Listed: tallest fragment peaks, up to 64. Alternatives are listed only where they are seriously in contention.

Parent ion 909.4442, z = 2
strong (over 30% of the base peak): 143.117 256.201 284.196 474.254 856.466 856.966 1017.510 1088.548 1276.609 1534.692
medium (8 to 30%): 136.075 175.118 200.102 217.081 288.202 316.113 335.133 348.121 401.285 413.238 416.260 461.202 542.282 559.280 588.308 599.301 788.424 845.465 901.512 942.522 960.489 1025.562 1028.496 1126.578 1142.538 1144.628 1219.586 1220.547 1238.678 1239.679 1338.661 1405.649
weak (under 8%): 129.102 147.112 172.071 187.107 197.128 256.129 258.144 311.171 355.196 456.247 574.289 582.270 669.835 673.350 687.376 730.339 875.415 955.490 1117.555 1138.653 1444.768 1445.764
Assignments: 143.117 -> a1, 175.118 -> y1, 256.201 -> a2, 284.196 -> b2, 288.202 -> y2, 316.113 -> internal EEG, 401.285 -> y3, 413.238 -> b3, 542.282 -> b4, 599.301 -> b5, 730.339 -> b6, 845.465 -> y7, 960.489 -> y8, 1017.510 -> y9, 1088.548 -> y10, 1219.586 -> y11, 1276.609 -> y12, 1405.649 -> y13, 1534.692 -> y14
Possible identities:
- [+57.0215]-LLEEGMAGDNC[+57.0215]GLLLR	55%

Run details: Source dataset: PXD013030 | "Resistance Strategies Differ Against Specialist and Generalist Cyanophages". Sample details: organism: Synechococcus; treatment: cyanophage infection. Protein cleavage by trypsin. MS instrument: Q Exactive | fragmentation: HCD.